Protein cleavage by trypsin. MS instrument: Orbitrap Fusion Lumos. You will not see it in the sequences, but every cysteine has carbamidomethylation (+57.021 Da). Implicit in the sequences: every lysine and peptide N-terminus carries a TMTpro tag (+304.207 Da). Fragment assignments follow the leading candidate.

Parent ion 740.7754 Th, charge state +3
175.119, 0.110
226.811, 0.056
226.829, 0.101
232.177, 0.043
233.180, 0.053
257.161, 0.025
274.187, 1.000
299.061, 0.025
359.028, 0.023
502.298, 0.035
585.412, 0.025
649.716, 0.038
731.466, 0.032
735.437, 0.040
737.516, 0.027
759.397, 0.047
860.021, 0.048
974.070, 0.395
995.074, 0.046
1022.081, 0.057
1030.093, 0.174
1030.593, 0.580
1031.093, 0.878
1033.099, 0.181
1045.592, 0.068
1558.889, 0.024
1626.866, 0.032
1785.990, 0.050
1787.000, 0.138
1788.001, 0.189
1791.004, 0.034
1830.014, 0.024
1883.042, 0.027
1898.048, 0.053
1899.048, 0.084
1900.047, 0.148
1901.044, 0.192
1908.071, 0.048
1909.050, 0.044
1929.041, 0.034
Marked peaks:
* 175.119 = y1
* 274.187 = y2
* 502.298 = y4
* 759.397 = y6
* 737.516 = b1
* 585.412 = b2++
* 731.466 = b4++
* 860.021 = b6++
* 974.070 = b8++
* 257.161 = y2-NH3
Sequence: KKYEQEIDVR
ID confidence: 0.99
Mods: only the fixed ones | Formula: C81[13C]21H169N19[15N]6O28 | Cleavages seen: 6 of 9 | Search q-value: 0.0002 | Neutral mass: 2219.304 Da | Stretches of unproven order: Y3-E4, Q5-E6, I7-D8